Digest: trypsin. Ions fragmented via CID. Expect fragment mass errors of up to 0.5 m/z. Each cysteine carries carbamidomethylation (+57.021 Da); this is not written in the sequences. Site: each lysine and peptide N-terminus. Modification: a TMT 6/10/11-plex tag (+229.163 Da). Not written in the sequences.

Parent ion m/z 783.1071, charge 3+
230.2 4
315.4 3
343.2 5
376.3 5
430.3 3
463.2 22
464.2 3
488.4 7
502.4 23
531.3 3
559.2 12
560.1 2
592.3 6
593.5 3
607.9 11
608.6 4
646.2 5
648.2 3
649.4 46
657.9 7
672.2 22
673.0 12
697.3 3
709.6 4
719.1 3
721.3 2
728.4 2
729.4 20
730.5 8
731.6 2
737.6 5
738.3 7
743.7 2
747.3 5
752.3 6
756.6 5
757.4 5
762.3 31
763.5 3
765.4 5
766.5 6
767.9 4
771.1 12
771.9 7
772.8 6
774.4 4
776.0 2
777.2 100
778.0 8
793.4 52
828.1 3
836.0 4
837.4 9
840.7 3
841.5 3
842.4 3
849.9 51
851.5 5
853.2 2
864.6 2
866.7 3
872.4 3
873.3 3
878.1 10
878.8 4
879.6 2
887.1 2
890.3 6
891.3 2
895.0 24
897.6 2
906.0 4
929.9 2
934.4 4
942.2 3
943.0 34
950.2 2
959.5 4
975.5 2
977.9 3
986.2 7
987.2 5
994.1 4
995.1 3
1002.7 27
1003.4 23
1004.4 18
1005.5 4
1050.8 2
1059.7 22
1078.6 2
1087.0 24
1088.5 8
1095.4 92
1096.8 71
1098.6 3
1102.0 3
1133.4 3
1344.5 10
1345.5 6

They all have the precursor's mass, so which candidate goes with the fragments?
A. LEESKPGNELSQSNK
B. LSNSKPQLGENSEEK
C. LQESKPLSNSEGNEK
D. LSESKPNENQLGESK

D fits best. Compare the matched b and y ions: 7 for A, 8 for B, 8 for C and 26 for D.

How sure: high, 99%
What each peak is: 777.2 is parent-18^3, 793.4 is b10^2, 849.9 is b11^2, 649.4 is y4, 943.0 is b13^2, 762.3 is y5, 1002.7 is y14^2, 895.0 is y12^2, 502.4 is b5^2 or y7^2, 672.2 is b8^2, 463.2 is y2, 729.4 is b9^2, 559.2 is b3, 607.9 is b7^2, 1344.5 is y10, 592.3 is y3, 890.3 is y6, 1345.5 is y10 13C, 851.5 is y11^2, 646.2 is b4, 376.3 is y1, 343.2 is b1, 959.5 is y13^2, 873.3 is y6-17, 464.2 is y2 13C, 430.3 is b2, 1133.4 is y8, 593.5 is y3 13C, 891.3 is y6 13C, 560.1 is b3 13C